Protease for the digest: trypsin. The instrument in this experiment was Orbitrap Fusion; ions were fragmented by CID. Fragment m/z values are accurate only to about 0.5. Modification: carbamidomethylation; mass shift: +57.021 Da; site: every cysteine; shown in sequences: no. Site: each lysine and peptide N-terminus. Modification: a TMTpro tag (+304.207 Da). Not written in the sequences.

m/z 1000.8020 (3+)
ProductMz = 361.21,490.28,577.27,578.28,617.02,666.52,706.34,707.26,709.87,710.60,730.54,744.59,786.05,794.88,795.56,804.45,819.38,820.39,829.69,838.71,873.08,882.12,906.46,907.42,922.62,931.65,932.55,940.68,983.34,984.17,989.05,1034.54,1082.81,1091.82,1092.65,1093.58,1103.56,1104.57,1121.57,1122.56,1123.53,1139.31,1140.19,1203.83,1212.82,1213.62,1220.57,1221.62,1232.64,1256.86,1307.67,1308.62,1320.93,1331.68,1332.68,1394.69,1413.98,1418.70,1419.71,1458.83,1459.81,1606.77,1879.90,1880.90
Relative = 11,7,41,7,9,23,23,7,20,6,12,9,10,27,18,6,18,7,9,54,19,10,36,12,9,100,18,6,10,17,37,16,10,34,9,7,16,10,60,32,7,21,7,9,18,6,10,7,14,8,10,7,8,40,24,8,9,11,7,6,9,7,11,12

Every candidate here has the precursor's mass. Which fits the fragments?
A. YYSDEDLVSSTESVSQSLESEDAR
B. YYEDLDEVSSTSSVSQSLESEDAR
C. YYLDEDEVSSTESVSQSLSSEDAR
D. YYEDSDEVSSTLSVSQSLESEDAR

The answer is B.

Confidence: 0.99
Peak labels: 361.21 (y3), 490.28 (y4), 577.27 (y5), 706.34 (y6), 819.38 (y7), 906.46 (y8), 1034.54 (y9), 1121.57 (y10), 1220.57 (y11), 1307.67 (y12), 1394.69 (y13), 1103.56 (b6), 1232.64 (b7), 617.02 (b7^2), 1331.68 (b8), 666.52 (b8^2), 1418.70 (b9), 709.87 (b9^2), 1606.77 (b11), 1879.90 (b14), 984.17 (b15^2), 1091.82 (b17^2), 1212.82 (b19^2), 1320.93 (b21^2), 1413.98 (b23^2), 838.71 (b12-H2O^2), 882.12 (b13-H2O^2), 931.65 (b14-H2O^2), 1082.81 (b17-H2O^2), 1139.31 (b18-H2O^2), 1203.83 (b19-H2O^2), 578.28 (y5 13C), 707.26 (y6 13C), 820.39 (y7 13C), 907.42 (y8 13C), 1122.56 (y10 13C), 1221.62 (y11 13C), 1308.62 (y12 13C), 1332.68 (b8 13C), 1419.71 (b9 13C), 1880.90 (b14 13C)